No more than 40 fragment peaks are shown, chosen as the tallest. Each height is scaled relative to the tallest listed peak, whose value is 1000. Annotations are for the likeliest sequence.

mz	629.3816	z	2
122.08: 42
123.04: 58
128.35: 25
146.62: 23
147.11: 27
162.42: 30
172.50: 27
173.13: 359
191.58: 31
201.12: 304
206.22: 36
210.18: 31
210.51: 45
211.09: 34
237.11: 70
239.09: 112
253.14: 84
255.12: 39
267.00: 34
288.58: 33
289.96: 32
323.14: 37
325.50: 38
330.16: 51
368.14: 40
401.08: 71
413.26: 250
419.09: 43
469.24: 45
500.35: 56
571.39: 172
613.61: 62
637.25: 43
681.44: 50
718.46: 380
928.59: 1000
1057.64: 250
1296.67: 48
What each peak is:
y4	500.35
y5	571.39
y6	718.46
y8	928.59
y9	1057.64
b2	201.12
b3	330.16
a2	173.13
Suggested sequence: TVEPLFAVLLR (99%)
Modifications: none
Error: -0.5 ppm
Matched intensity: 63%
Precursor neutral mass: 1256.749 Da

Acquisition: Organism of origin: Arabidopsis thaliana. The sample: strain: Col-0; extract: anti-YFP co-immunoprecipitate. The protease used was trypsin. For these measurements the instrument was Q Exactive. The software merged each recognised isotope cluster into one peak at charge 1.